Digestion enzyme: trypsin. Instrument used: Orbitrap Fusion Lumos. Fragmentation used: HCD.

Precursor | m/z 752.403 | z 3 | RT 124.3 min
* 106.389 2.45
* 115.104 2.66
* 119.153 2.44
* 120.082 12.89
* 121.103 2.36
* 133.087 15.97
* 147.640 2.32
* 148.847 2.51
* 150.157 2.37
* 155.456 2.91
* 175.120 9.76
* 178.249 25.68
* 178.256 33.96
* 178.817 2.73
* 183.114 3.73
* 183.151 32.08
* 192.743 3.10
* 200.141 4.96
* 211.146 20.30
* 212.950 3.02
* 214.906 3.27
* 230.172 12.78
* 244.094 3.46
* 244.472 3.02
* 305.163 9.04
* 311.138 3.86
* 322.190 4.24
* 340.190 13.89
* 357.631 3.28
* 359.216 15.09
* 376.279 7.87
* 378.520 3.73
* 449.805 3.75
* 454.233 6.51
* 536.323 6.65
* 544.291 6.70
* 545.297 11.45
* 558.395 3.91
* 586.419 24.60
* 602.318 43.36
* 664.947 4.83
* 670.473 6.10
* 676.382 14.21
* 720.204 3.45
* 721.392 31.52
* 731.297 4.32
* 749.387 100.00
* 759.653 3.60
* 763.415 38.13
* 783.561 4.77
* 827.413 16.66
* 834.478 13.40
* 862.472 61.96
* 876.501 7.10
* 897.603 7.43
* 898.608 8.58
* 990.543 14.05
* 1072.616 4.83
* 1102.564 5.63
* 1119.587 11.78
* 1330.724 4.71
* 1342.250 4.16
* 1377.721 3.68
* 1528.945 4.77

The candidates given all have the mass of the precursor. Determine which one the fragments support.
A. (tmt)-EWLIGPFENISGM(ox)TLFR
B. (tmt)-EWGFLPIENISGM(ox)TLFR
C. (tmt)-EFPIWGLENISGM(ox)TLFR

B

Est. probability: 99%
Labelled peaks: 175.120 y1, 322.190 y2, 536.323 y4, 827.413 y7, 359.216 b1, 545.297 b2, 602.318 b3, 749.387 b4, 862.472 b5, 1072.616 b7, 305.163 y2-NH3, 676.382 y6-CH4SO, 763.415 y7-CH4SO, 876.501 y8-CH4SO, 990.543 y9-CH4SO, 1119.587 y10-CH4SO, 721.392 a4, 834.478 a5, 340.190 int(PIE), 454.233 int(PIEN), 120.082 imm. F, 230.172 tag ion